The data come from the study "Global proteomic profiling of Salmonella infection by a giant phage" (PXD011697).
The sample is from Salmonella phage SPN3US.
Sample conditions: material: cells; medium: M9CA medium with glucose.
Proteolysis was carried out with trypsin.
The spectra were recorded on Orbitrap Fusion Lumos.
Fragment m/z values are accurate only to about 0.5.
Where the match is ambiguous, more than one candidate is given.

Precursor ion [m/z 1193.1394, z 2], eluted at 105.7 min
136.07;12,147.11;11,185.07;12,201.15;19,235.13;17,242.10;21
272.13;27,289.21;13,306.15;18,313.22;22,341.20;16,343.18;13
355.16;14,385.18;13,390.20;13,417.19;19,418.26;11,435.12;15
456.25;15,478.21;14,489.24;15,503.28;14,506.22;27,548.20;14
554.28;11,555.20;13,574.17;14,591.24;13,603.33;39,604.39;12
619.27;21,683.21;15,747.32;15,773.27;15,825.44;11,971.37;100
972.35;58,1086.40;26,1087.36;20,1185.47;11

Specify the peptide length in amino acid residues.
Residues: 23.

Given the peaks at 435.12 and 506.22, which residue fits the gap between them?
A difference of 71.10 is observed; it matches alanine (A), residue mass 71.04.

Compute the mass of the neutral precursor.
2384.264 Da, calculated as (m/z − 1.00728) × 2.

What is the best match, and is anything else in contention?
AEAYALQLLNLVDPTGINAEAAK
Confidence: 99%
Lower-ranked matches: nothing close

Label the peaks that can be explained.
imm Y (136.07), y1 (147.11), b2 or y2-NH3 (201.15), b3 (272.13), y3 (289.21), b4-H2O (417.19), b4 (435.12), a5 (478.21), y5 (489.24), b5 (506.22), a6 (591.24), y6 (603.33), y6 iso1 (604.39), b6 (619.27), b7 (747.32), y8 (773.27), y10 (971.37), y10 iso1 (972.35), y11 (1086.40), y12 (1185.47)